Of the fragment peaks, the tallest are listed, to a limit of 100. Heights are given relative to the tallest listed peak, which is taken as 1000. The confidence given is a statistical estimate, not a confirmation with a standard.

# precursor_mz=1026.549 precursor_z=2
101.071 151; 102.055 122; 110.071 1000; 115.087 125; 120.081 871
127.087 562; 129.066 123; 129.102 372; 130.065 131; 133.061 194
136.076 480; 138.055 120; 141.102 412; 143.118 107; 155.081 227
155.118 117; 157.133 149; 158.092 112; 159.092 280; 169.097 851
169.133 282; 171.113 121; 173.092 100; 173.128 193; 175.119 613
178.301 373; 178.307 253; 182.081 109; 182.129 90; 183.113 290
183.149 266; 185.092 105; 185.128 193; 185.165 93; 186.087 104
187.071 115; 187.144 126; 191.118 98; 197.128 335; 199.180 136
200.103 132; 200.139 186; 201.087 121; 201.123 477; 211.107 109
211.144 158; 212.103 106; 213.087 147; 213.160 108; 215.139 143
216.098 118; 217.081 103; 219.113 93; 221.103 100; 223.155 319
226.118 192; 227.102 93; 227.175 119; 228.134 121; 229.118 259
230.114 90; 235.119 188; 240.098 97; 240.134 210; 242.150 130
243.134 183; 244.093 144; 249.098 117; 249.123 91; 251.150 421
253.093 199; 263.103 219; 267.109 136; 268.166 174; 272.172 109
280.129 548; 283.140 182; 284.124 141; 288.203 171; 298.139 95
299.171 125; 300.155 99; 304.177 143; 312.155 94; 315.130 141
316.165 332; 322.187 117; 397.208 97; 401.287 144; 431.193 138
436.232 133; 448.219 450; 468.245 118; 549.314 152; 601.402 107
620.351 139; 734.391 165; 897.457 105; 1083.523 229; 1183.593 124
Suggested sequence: HIANLANYGEVILPVPAFN
Probability correct: 99%
PTMs: none; Calculated mass: 2051.0840 Da; Matched intensity: 32%; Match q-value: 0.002; Protein match: Enolase (O3P69_015261, A0AAW0T5Y7); Protein positions: 133-151; Measured neutral mass: 2051.083 Da; Cleavage: one end was not made by the enzyme
Peaks accounted for: 110.071 (Imm-H), 120.081 (Imm-F), 280.129 (y2), 136.076 (Imm-Y), 448.219 (y4), 251.150 (b2), 316.165 (internal-PAF), 223.155 (a2), 1083.523 (b10), 263.103 (y2-NH3), 133.061 (y1), 268.166 (internal-VPA), 734.391 (b7), 549.314 (b5), 304.177 (b3-H2O), 620.351 (b6), 431.193 (y4-NH3), 436.232 (b4), 299.171 (internal-IAN), 102.055 (Imm-E), 322.187 (b3), 897.457 (b8)

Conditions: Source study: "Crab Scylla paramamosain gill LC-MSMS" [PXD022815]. The biological source of the sample is Scylla paramamosain. Proteolysis: trypsin. Acquisition details: instrument Orbitrap Fusion Lumos, fragmentation HCD.